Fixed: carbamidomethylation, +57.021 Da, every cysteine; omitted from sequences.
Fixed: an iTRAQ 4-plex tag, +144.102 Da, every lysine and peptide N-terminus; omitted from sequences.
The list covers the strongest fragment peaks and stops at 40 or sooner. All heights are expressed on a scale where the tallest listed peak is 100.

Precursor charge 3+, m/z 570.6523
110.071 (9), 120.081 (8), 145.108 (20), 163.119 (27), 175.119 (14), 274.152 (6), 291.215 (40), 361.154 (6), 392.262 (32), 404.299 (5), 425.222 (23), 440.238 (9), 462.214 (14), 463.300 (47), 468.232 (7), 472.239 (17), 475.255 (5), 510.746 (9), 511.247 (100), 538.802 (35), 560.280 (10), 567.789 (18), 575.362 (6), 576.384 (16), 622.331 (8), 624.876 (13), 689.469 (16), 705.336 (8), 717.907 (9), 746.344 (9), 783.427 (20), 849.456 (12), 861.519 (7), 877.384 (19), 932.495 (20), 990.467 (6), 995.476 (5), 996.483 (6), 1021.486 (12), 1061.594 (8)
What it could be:
#1 MADKDGDLIATK	confident
Mods: only the fixed ones | Chemical formula: C65[13C]9H128N17[15N]3O23S | Calculated monoisotopic mass: 1708.9395 Da | Intensity explained: 57% | Bond coverage: 8 of 11 | Organism: Mus musculus | Order not fixed by the main ion series: A2-D3, K4-D5, G6-D7
Peak identities: 145.108 cleaved tag; 291.215 y1; 392.262 y2; 425.222 b5^2; 462.214 b3; 463.300 y3; 511.247 b7^2; 560.280 int DKDG; 567.789 b8^2; 576.384 y4; 624.876 y9^2; 689.469 y5; 717.907 y11^2; 861.519 y7; 1021.486 b7

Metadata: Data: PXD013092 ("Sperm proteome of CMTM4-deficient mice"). Species sampled: Mus musculus. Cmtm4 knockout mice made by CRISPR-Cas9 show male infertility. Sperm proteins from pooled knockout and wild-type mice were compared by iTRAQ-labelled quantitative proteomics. Conditions of this sample: material: sperm; itraq mix: Cmtm4 knockout and wild type. The proteins underwent trypsin digestion. The peptides were measured on Q Exactive.